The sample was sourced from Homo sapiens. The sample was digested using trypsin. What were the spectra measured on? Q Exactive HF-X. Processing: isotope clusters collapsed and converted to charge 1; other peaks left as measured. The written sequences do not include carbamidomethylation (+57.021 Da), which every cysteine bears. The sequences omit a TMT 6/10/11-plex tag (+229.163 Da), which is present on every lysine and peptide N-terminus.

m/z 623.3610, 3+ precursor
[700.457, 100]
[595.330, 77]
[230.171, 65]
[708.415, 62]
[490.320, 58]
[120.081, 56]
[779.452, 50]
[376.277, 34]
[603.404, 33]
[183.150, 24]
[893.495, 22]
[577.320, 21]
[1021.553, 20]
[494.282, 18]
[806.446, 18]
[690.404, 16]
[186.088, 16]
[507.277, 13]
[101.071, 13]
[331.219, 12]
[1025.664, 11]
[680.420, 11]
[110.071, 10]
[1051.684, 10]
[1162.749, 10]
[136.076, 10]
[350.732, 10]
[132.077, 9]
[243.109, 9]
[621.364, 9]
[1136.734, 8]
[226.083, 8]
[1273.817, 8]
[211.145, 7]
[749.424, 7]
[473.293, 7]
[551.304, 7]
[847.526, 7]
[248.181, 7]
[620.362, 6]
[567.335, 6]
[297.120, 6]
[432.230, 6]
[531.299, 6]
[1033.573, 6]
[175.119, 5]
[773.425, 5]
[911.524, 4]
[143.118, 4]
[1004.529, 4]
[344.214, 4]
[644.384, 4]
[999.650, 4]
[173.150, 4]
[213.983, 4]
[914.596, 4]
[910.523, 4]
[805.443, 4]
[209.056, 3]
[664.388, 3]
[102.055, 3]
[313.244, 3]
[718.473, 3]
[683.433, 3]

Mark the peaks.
{"376.277": "y1 +K", "490.320": "y2 +N", "603.404": "y3 +L", "700.457": "y4 +P", "350.732": "y4^2+", "847.526": "y5 +F", "331.219": "b1 +T", "494.282": "b2 +Y", "595.330": "b3 +T", "708.415": "b4 +I", "779.452": "b5 +A", "893.495": "b6 +N", "1021.553": "b7 +Q", "473.293": "y2-NH3", "683.433": "y4-NH3", "577.320": "b3-H2O", "690.404": "b4-H2O", "1004.529": "b7-NH3", "567.335": "a3", "680.420": "a4", "183.150": "int(PL-CO)", "186.088": "int(AN)", "211.145": "int(PL)", "243.109": "int(NQ)", "101.071": "Q immonium", "120.081": "F immonium", "136.076": "Y immonium", "230.171": "whole tag"}

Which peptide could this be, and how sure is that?
TYTIANQFPLNK
Match confidence: 0.99

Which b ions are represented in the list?
b1, b2, b3, b4, b5, b6 and b7.

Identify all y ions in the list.
y1, y2, y3, y4 and y5.

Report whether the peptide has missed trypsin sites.
No missed cleavages.

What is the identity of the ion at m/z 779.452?
For m/z 779.452, the assignment is b5: the first 5 residues (TYTIA), charge 1+.